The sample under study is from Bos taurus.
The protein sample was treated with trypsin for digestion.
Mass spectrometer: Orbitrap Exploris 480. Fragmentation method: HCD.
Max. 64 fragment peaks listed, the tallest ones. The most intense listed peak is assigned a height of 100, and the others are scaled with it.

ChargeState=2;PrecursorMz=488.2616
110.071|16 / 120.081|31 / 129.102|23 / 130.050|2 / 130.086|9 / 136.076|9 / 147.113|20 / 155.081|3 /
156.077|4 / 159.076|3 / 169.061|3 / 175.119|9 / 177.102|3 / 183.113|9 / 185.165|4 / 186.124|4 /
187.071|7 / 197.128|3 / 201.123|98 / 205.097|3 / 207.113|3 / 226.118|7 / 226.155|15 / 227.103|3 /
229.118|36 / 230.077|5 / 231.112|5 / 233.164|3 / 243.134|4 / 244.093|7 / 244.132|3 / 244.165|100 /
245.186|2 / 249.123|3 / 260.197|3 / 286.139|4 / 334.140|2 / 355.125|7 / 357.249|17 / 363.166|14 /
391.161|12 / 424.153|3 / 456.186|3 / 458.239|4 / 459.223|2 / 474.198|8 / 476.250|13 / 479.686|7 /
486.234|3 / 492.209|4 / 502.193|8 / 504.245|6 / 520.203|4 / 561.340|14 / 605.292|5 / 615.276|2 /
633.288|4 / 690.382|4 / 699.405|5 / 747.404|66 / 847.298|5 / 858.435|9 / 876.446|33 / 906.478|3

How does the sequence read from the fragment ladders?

The precursor at m/z 488.2616, charge 2+, has a neutral mass of 974.509 Da.

Reading the y ions from the C-terminus, with water plus a proton (19.018) as the start:
y1 147.113: +128.095 = K
y2 244.165: +97.052 = P
y3 357.249: +113.084 = L/I
y5 561.340: +204.091 = possibly F + G (order not shown)
y6 690.382: +129.042 = E
y7 747.404: +57.022 = G
y8 876.446: +129.042 = E
Subtract the last y ion from the whole peptide (MH+): 99.07 = V

In the b series, reading runs from the N-terminus and begins at a proton (1.007):
b2 229.118: +228.111 = possibly D + L/I, or E + V, or M + P (order not shown)
b3 286.139: +57.021 = G

Together the steps give VEGE[204.091]LPK, with each open stretch written as its mass. Leu and Ile weigh the same, so both are written L.

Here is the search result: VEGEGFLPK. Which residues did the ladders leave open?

204.091 = GF (calculated 204.090)
The peptide's calculated mass is 974.507 Da.

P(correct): 0.99
Identified fragments: y1 147.113; y2 244.165; y3 357.249; y5 561.340; y6 690.382; y7 747.404; y8 876.446; b2 229.118; b3 286.139; y1-H2O 129.102; y1-NH3 130.086; y2-H2O 226.155; y8-H2O 858.435; a2 201.123; internal-EG-CO 159.076; internal-EG-H2O 169.061; internal-GF-CO 177.102; internal-EG 187.071; internal-GF 205.097; internal-GEG 244.093; internal-EGF 334.140; internal-GEGF 391.161; Imm-F 120.081